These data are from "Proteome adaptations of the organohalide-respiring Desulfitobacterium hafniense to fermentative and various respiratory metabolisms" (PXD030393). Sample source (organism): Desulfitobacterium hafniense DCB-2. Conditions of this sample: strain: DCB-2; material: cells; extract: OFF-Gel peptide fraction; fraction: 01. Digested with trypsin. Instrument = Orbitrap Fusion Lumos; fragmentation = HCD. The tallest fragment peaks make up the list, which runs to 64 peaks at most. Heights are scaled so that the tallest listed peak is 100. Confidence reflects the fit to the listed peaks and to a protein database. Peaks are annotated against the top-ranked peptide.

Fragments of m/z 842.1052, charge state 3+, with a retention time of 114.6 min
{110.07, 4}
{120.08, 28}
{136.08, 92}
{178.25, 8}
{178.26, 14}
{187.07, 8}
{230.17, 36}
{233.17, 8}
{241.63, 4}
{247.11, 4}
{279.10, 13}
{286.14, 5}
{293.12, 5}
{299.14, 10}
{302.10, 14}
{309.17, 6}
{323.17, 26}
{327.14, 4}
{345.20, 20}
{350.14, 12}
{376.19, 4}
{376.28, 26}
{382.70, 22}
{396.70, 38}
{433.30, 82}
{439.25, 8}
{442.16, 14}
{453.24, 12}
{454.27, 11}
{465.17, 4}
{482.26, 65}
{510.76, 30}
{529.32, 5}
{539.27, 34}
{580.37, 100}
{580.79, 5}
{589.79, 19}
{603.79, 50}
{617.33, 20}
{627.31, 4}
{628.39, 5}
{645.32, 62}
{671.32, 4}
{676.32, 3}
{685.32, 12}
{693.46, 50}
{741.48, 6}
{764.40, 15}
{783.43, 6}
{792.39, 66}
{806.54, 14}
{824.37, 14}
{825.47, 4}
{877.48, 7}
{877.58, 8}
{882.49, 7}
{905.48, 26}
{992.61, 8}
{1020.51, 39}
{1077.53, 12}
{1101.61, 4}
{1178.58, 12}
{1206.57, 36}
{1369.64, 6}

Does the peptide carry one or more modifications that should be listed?
Yes, it bears a TMT 6/10/11-plex tag on the N-terminus and a TMT 6/10/11-plex tag on K17.

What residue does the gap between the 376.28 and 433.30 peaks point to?
Difference 57.02, in line with glycine (G) (residue mass 57.02).

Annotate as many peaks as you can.
110.07 imm(H); 120.08 imm(F); 136.08 imm(Y); 187.07 int(GE); 230.17 tag ion; 241.63 b2^2; 279.10 int(YD); 286.14 int(IDG); 293.12 int(EY); 299.14 int(YY-CO); 302.10 int(DGE); 323.17 b3^2; 327.14 int(YY); 345.20 b1; 350.14 int(GEY); 376.19 int(FID); 376.28 y1; 396.70 b4^2; 433.30 y2; 442.16 int(YYD); 453.24 b5^2; 454.27 a2; 465.17 int(DGEY); 482.26 b2; 510.76 b6^2; 539.27 b7^2; 580.37 y3; 603.79 b8^2; 617.33 a3; 627.31 b3-H2O; 645.32 b3; 676.32 b9-H2O^2; 685.32 b9^2; 693.46 y4; 764.40 a4; 792.39 b4; 806.54 y5; 824.37 b11^2; 877.48 a5; 877.58 y6; 905.48 b5; 992.61 y7; 1020.51 b6; 1077.53 b7; 1178.58 a8; 1206.57 b8; 1369.64 b9

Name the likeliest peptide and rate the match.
{"[TMT6plex]-DHYFIDGEYYDALLFGK[TMT6plex]": "confident"}

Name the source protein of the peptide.
GCN5-related N-acetyltransferase (Dhaf_2123, B8FS21), residues 160 to 176.

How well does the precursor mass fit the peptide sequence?
With a calculated m/z of 842.0982, the error comes to +8.3 ppm.

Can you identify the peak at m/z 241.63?
The peak at m/z 241.63 is b2^2: the first 2 residues (DH), charge 2+.

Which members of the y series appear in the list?
y1, y2, y3, y4, y5, y6 and y7.